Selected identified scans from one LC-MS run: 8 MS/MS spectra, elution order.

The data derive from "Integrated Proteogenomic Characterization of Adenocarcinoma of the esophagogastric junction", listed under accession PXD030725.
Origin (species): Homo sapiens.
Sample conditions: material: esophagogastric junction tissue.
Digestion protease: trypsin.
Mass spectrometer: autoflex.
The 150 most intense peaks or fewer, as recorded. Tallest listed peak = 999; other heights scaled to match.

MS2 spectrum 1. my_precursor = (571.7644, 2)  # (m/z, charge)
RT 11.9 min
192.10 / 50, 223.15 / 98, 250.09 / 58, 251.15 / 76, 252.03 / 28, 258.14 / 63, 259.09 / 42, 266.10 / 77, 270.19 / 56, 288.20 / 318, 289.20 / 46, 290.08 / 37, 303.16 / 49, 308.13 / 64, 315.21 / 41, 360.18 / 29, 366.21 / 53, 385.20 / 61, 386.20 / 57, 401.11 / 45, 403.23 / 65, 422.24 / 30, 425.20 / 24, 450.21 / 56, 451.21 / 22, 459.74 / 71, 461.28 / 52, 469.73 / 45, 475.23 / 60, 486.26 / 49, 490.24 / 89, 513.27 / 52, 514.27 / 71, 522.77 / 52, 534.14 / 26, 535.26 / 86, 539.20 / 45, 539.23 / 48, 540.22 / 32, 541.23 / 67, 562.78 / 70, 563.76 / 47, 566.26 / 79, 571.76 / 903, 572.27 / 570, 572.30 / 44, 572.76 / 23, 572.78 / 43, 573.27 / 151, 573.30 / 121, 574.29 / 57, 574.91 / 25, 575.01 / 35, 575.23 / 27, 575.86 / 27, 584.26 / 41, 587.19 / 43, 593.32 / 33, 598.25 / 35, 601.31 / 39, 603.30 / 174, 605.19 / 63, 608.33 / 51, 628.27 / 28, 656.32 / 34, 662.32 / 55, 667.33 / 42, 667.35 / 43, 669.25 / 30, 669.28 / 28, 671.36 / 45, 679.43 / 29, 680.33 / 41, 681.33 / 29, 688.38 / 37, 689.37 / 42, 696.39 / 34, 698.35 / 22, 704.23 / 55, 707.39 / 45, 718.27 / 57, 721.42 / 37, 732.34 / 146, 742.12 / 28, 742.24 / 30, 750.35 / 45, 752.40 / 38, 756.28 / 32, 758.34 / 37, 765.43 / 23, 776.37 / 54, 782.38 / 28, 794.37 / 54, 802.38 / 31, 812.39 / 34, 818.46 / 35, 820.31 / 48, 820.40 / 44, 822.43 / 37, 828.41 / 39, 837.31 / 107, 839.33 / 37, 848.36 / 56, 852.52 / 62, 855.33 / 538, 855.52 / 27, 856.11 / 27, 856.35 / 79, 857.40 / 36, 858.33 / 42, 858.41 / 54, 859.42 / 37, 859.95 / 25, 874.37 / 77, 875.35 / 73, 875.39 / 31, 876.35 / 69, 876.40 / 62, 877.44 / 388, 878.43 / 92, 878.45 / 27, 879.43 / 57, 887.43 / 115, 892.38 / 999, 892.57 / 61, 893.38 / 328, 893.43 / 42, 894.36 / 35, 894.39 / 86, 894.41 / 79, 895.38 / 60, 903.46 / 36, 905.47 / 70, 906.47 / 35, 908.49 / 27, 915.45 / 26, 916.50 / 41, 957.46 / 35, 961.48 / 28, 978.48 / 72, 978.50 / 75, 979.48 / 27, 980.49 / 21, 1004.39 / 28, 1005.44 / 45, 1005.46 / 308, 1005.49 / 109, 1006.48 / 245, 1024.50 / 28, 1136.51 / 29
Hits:
1) HLC[Carbamidomethyl]EEADIR | 99%
Fragment assignments:
223.15,a2+
251.15,b2+
270.19,y2-H2O+
288.20,y2+
289.20,y2+ M+1
403.23,y3+
540.22,b4+
571.76,precursor++
572.27,precursor++ M+1
572.76,precursor++ M+2
603.30,y5+
669.25,b5+
732.34,y6+
837.31,b7-H2O+
855.33,b7+
874.37,y7-H2O+
875.35,y7-NH3+
876.35,y7-NH3+ M+1
892.38,y7+
893.38,y7+ M+1
894.39,y7+ M+2
895.38,y7+ M+3
1005.46,y8+

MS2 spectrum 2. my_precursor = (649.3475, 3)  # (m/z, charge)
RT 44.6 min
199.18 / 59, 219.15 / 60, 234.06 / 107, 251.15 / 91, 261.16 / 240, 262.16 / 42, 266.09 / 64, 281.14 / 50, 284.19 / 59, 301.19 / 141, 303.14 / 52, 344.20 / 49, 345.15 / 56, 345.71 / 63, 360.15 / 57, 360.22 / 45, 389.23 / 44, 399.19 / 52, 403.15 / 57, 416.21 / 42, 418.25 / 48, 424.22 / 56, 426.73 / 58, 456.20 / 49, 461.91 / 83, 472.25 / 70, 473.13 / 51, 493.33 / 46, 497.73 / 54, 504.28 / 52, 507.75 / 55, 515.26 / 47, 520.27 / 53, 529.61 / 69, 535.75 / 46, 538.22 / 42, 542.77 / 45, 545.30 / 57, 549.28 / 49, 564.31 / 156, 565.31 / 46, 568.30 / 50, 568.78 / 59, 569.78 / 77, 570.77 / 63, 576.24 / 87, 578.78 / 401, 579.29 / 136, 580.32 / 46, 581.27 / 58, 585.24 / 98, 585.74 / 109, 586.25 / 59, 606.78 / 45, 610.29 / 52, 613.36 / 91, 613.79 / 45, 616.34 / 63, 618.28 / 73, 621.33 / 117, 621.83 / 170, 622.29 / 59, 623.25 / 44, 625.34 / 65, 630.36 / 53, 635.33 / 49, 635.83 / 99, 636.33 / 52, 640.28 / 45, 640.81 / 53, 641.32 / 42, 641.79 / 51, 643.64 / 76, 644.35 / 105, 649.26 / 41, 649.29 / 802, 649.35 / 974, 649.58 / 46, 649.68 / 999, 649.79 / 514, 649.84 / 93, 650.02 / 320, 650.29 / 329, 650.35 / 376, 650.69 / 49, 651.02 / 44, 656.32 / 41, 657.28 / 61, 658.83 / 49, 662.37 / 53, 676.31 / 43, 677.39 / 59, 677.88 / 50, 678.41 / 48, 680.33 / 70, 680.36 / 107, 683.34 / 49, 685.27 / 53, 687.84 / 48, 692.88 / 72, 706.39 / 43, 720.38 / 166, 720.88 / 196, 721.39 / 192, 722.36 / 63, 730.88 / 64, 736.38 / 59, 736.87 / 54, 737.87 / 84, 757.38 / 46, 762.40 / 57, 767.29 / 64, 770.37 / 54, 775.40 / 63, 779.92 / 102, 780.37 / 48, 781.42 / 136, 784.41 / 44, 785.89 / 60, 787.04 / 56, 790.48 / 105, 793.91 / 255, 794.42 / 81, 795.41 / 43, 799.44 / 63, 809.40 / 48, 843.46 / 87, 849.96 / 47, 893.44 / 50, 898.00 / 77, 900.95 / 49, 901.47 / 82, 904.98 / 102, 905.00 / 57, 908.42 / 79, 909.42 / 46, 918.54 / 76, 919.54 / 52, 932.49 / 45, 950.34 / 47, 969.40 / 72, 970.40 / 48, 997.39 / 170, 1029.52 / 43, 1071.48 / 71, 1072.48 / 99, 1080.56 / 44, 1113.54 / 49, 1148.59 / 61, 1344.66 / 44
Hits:
1) HLKPHWNDGAILGFVNK | 99%
Fragment assignments:
251.15,b2+
261.16,y2+
262.16,y2+ M+1
360.22,y3+
564.31,y5+
565.31,y5+ M+1
569.78,b10-H2O++
578.78,b10++
579.29,b10++ M+1
613.36,b5+
635.33,b11++
649.35,precursor+++
649.68,precursor+++ M+1
650.02,precursor+++ M+2
650.35,precursor+++ M+3
658.83,y12-NH3++
677.39,y6+
720.38,b13++
720.88,b13++ M+1
775.40,y14-H2O++
781.42,b6-H2O+
784.41,y14++
790.48,y7+
793.91,b14++
794.42,b14++ M+1
799.44,b6+
843.46,b15++
905.00,y16++
918.54,y9+
919.54,y9+ M+1

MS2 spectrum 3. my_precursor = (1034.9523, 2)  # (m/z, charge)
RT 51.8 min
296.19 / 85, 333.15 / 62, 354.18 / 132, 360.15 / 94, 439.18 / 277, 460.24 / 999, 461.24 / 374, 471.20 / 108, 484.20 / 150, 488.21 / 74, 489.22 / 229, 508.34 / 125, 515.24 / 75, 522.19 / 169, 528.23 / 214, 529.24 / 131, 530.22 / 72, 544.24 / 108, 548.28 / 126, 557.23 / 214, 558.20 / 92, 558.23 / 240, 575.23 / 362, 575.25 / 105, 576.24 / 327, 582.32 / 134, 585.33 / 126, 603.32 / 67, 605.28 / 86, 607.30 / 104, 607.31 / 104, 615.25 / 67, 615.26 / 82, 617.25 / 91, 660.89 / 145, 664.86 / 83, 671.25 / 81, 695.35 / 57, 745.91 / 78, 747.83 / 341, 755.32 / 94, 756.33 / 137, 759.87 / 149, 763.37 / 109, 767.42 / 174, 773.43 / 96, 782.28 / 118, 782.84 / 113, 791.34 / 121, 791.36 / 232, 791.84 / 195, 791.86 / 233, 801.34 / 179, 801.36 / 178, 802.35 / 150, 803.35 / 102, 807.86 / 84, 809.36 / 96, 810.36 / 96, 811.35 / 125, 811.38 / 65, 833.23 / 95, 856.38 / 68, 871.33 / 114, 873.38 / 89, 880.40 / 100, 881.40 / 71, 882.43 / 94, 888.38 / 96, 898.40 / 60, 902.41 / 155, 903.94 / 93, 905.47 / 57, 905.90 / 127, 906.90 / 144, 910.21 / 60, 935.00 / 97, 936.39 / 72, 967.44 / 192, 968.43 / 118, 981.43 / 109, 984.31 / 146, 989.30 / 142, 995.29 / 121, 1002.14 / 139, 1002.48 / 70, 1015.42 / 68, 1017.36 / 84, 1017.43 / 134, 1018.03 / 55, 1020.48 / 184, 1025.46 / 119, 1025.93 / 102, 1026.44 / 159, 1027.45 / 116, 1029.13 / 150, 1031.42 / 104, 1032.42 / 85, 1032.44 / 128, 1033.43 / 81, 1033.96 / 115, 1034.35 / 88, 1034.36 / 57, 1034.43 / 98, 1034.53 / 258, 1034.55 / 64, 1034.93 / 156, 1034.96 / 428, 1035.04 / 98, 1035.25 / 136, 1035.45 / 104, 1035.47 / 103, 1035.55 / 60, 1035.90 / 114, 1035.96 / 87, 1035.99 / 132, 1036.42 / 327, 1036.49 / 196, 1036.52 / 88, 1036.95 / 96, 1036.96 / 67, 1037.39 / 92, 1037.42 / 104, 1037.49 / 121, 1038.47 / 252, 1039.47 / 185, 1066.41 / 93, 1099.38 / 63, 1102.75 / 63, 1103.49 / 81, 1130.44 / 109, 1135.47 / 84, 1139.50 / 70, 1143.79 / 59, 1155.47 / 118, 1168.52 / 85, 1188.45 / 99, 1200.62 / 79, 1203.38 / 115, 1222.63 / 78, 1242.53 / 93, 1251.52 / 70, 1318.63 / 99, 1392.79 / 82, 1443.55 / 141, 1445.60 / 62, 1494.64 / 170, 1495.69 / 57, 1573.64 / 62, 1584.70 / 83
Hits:
1) [Gln->pyro-Glu]-QFTQSPETEASADSFPDTK | 99%
Fragment assignments:
460.24,y4+
461.24,y4+ M+1
488.21,b4+
528.23,int(PETEA)
529.24,int(PETEA) M+1
557.23,b5-H2O+
575.25,b5+
607.31,y5+
615.26,int(PETEAS)
747.83,y14++
782.84,y15-NH3++
791.34,y15++
791.36,y7-H2O+
801.34,b7+
809.36,y7+
810.36,y7+ M+1
880.40,y8+
881.40,y8+ M+1
902.41,b8+
905.90,y17++
967.44,y9+
968.43,y9+ M+1
1020.48,y10-H2O+
1025.93,precursor-H2O++
1026.44,precursor-NH3++
1031.42,b9+
1032.42,b9+ M+1
1038.47,y10+
1039.47,y10+ M+1
1242.53,b12-H2O+
1251.52,y12-NH3+
1494.64,y14+

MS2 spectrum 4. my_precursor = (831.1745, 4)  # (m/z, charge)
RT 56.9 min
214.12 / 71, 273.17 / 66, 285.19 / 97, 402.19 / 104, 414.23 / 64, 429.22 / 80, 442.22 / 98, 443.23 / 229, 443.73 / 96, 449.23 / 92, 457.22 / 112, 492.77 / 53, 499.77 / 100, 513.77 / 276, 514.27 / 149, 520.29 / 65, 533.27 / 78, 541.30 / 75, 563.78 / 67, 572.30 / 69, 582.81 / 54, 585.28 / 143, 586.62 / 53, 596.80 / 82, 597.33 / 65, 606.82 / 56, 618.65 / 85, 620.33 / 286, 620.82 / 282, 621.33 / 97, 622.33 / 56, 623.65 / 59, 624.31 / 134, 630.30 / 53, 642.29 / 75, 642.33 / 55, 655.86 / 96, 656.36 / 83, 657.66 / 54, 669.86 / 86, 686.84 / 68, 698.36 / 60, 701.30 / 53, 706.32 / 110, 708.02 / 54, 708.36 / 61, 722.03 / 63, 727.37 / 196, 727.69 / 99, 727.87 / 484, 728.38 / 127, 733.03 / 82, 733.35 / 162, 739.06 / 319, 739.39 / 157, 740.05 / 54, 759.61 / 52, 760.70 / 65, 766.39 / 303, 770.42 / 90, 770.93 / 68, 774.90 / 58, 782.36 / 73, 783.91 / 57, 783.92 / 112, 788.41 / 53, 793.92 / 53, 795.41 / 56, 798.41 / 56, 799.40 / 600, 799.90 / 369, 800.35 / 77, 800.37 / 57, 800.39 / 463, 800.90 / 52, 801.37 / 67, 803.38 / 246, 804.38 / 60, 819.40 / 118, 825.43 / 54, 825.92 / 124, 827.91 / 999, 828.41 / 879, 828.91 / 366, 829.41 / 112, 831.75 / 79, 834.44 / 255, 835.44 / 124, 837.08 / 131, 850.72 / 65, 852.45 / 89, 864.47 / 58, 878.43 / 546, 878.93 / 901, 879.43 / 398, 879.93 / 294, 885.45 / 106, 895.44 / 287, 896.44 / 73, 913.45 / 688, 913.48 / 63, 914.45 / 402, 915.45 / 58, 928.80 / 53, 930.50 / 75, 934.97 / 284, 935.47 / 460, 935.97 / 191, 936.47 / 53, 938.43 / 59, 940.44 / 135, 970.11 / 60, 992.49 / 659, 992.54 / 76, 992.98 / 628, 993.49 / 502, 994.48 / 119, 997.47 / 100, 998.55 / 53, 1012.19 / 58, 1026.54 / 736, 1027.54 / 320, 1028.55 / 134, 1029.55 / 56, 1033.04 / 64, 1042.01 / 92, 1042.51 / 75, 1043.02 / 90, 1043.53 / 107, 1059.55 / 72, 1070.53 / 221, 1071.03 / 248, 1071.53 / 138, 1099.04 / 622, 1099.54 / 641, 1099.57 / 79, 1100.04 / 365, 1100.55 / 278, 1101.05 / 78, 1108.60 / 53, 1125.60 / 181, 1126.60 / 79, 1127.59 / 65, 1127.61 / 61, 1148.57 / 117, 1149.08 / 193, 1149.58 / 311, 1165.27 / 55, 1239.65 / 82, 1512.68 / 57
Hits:
1) YQGHVGASLIVGGVDLTGPQLYGVHPHGSYSR | 99%
Fragment assignments:
214.12,int(VGG)
402.19,y7++
457.22,b9++
513.77,b10++
533.27,y14+++
582.81,b12-H2O++
585.28,b5+
620.33,b13++
623.65,y17+++
630.30,y11++
642.29,b6+
669.86,b14++
686.84,y12++
706.32,y6+
727.37,b15++
733.03,y21+++
733.35,y21+++ M+1
774.90,b16-H2O++
782.36,b8-H2O+
783.92,b16++
799.40,y14++
799.90,y14++ M+1
800.37,b8+
800.39,y14++ M+2
800.90,y14++ M+3
803.38,y7+
804.38,y7+ M+1
819.40,y15-NH3++
825.43,b17-H2O++
825.92,b17-NH3++
827.91,y15++
828.41,y15++ M+1
828.91,y15++ M+2
829.41,y15++ M+3
834.44,b17++
878.43,y16++
878.93,y16++ M+1
879.43,y16++ M+2
879.93,y16++ M+3
885.45,a9+
895.44,b9-H2O+
896.44,b9-H2O+ M+1
913.45,b9+
934.97,y17++
935.47,y17++ M+1
935.97,y17++ M+2
936.47,y17++ M+3
940.44,y8+
992.49,y18++
992.98,y18++ M+1
993.49,y18++ M+2
998.55,a10+
1026.54,b10+
1027.54,b10+ M+1
1028.55,b10+ M+2
1029.55,b10+ M+3
1042.01,y19++
1042.51,y19++ M+1
1070.53,y20++
1071.03,y20++ M+1
1071.53,y20++ M+2
1099.04,y21++
1099.54,y21++ M+1
1100.04,y21++ M+2
1100.55,y21++ M+3
1108.60,b11-NH3+
1125.60,b11+
1126.60,b11+ M+1
1127.61,b11+ M+2
1148.57,y22++
1149.08,y22++ M+1
1149.58,y22++ M+2
1239.65,b13+

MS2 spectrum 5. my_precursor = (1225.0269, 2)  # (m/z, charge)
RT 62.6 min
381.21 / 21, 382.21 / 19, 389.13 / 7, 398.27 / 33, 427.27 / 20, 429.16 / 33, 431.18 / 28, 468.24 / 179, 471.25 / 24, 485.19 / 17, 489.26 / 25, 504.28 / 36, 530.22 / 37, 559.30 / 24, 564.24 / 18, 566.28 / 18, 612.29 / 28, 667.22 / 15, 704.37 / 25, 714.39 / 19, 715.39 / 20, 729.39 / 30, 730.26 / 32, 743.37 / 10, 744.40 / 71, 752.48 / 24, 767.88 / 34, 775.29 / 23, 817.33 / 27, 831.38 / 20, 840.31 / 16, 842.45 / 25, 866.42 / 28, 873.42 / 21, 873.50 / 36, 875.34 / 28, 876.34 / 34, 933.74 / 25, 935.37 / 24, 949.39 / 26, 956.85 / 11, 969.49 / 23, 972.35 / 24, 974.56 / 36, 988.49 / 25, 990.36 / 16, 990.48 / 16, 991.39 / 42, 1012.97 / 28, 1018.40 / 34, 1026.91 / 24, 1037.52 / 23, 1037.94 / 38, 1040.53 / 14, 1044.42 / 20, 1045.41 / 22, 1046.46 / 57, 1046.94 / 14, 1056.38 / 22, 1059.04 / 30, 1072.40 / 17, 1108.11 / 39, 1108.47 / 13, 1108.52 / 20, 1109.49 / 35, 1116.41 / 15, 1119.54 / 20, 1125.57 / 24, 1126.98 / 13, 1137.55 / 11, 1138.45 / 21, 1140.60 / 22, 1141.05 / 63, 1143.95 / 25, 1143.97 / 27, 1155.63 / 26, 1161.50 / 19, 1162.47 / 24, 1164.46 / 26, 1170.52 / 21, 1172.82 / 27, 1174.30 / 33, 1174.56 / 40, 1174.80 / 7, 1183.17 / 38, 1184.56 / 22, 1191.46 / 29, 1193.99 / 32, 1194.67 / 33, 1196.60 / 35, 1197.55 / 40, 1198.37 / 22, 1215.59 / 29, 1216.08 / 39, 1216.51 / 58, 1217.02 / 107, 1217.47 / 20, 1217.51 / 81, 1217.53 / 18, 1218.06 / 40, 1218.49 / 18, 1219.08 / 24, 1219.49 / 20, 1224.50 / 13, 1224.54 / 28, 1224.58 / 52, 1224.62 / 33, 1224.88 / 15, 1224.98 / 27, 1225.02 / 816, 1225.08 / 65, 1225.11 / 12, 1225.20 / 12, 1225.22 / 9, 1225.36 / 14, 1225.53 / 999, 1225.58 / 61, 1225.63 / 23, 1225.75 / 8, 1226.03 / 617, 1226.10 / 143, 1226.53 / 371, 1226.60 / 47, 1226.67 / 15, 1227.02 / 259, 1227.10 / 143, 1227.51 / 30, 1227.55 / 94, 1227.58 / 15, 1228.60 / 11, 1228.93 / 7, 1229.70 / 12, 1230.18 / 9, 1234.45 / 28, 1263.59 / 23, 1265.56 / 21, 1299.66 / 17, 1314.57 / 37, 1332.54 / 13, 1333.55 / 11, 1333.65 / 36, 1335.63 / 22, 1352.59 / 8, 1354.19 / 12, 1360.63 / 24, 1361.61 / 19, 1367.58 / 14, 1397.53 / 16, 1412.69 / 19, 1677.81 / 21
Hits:
1) NQDATEDTDVQNMNEYLSSFK | 90%
Fragment assignments:
381.21,y3+
468.24,y4+
530.22,b5+
744.40,y6+
873.42,y7+
875.34,b8+
972.35,b9-H2O+
990.36,b9+
1037.94,y18-NH3++
1046.46,y18++
1072.40,b10-NH3+
1216.51,precursor-NH3++
1217.02,precursor-NH3++ M+1
1217.47,b11+
1217.53,precursor-NH3++ M+2
1225.02,precursor++
1360.63,y11+

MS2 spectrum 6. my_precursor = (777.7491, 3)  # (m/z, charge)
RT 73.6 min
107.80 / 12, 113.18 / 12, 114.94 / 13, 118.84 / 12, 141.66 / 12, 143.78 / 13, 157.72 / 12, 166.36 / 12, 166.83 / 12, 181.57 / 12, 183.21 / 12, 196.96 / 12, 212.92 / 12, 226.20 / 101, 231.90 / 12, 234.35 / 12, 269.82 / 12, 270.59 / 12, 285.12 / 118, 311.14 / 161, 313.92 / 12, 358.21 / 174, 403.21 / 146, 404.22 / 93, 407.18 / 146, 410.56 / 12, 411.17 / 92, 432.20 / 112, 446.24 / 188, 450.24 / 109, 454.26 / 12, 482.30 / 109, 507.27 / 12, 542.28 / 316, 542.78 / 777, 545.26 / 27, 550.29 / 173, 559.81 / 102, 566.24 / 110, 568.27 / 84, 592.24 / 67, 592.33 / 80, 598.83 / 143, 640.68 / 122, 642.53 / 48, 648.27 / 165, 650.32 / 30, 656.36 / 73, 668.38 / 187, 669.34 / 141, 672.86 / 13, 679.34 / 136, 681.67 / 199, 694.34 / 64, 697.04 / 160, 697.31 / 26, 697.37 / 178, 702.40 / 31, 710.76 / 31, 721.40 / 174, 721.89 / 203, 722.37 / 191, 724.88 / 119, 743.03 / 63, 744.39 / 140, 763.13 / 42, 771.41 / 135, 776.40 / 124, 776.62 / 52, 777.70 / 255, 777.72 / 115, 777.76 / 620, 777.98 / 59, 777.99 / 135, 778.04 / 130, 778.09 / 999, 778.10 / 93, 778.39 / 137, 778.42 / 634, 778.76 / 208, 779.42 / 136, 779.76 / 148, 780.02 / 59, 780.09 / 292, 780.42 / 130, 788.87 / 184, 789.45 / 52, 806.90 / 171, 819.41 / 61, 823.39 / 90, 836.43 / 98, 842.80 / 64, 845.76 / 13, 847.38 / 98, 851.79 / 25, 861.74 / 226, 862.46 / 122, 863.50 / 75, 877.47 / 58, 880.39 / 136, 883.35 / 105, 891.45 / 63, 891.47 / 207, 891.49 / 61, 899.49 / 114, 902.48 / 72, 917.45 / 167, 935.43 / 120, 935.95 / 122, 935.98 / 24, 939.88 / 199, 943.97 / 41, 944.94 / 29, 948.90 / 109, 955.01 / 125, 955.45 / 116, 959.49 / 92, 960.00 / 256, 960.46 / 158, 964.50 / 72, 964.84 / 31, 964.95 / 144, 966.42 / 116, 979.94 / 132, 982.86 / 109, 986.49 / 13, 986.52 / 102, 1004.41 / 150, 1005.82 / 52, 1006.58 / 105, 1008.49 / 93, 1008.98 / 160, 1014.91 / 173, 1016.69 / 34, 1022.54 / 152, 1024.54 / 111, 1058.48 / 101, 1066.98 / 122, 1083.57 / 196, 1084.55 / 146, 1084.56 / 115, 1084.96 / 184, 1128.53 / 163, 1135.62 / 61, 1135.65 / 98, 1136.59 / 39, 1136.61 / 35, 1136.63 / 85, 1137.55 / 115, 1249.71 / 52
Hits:
1) LEAVHEVLMLLPPAHYETLR | 90%
Fragment assignments:
542.28,y9++
550.29,b5+
598.83,y10++
679.34,b6+
697.04,y18+++
697.37,y18+++ M+1
777.76,precursor+++
863.50,a8+
891.49,b8+
960.00,y16++
986.52,y8+
1022.54,b9+
1083.57,y9+
1084.56,y9+ M+1
1135.62,b10+

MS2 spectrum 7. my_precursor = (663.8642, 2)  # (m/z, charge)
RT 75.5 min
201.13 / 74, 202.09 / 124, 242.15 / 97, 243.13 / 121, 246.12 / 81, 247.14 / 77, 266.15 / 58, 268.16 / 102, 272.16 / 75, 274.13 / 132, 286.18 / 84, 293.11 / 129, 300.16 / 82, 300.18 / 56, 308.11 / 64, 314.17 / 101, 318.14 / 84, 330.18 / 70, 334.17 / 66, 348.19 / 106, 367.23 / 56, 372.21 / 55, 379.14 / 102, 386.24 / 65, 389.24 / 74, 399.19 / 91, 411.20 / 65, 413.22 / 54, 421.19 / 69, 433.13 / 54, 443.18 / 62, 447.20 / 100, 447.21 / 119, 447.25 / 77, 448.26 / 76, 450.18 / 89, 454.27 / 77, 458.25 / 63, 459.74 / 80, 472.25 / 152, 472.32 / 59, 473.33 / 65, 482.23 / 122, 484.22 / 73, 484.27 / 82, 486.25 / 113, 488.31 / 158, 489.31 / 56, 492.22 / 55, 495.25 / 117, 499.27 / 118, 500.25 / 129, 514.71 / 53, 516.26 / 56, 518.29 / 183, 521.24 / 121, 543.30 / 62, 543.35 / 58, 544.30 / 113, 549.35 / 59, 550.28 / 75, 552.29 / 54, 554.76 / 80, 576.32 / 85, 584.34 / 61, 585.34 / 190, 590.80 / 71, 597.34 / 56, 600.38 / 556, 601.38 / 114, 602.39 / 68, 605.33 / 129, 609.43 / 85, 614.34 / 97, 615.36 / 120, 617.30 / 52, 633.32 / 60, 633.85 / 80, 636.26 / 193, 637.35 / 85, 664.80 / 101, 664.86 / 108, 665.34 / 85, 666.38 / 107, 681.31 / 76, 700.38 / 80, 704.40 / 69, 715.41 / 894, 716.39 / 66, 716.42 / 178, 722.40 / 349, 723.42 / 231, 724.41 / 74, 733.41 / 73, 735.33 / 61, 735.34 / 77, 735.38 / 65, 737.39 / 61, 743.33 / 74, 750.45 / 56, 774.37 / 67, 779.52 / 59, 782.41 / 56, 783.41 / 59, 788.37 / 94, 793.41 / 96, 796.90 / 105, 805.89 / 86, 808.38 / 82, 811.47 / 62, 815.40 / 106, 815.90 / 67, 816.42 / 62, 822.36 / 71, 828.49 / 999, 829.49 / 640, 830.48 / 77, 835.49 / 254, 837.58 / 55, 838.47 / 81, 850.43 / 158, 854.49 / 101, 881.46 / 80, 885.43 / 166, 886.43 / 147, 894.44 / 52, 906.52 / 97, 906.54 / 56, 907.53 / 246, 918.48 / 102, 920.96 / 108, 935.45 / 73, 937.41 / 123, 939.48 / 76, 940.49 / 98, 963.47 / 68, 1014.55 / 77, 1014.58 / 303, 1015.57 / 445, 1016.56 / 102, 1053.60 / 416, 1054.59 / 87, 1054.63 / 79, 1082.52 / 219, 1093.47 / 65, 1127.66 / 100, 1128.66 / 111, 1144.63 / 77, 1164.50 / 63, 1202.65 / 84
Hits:
1) LC[Carbamidomethyl]FALYAVIEK | 90%
Fragment assignments:
246.12,a2+
274.13,b2+
372.21,y3-NH3+
389.24,y3+
421.19,b3+
488.31,y4+
492.22,b4+
518.29,y9-H2O++
704.40,y6-H2O+
722.40,y6+
835.49,y7+
906.52,y8+
1053.60,y9+
1054.59,y9+ M+1
Probably co-isolated: AELWLDGALLAR (2+, m/z 664.37): y4+ 472.32, b4+ 500.25, y6+ 600.38, y7+ 715.41, y8+ 828.49, y9+ 1014.58, y10+ 1127.66

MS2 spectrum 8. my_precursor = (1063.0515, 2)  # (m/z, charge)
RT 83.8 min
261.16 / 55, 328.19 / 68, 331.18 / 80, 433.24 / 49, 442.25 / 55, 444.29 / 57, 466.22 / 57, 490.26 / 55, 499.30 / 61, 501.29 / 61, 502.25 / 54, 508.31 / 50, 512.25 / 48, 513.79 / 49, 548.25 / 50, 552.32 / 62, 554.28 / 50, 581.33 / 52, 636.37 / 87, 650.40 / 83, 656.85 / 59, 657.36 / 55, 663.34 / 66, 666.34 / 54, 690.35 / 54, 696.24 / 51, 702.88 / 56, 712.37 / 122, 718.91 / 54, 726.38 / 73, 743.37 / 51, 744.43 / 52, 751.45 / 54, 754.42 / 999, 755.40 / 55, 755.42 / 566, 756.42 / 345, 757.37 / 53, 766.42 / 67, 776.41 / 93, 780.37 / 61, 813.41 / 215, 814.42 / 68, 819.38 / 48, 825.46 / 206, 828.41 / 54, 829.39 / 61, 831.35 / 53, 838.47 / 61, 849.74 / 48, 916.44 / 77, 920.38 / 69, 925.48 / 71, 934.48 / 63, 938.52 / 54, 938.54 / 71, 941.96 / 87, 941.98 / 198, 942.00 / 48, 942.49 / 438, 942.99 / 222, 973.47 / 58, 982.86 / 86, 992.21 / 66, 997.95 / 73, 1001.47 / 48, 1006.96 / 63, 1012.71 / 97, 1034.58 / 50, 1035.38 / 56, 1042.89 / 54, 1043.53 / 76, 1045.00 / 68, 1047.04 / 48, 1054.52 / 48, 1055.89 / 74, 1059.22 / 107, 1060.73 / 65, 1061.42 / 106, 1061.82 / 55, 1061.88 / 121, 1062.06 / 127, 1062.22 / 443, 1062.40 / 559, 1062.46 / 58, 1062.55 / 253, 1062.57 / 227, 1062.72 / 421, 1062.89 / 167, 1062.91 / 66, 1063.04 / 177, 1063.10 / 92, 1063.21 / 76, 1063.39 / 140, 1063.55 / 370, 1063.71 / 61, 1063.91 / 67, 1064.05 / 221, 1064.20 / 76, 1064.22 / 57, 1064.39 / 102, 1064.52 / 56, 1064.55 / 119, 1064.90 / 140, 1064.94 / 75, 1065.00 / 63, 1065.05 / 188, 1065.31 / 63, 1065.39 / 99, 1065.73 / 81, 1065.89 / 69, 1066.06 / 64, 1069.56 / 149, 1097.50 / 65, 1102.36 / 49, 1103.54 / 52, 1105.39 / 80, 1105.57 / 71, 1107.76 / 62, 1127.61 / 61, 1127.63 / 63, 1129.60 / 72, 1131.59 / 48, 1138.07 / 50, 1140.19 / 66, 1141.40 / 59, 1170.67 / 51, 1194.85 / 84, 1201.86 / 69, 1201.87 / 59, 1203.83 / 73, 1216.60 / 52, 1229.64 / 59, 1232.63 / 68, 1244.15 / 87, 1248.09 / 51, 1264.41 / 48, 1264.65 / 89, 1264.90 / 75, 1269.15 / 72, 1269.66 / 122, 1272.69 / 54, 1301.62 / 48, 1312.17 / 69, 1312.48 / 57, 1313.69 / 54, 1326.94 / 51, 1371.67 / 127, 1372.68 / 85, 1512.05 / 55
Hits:
1) LEPLQMTWGMLAPPLGNTR | 90%
Fragment assignments:
581.33,b5+
656.85,y12++
657.36,y6+
712.37,b6+
754.42,y7+
755.42,y7+ M+1
757.37,int(PLQMTW)
813.41,b7+
825.46,y8+
828.41,y15-NH3++
938.54,y9+
941.98,y17++
942.49,y17++ M+1
942.99,y17++ M+2
1054.52,precursor-NH3++
1063.04,precursor++
1069.56,y10+
1371.67,b12+
1372.68,b12+ M+1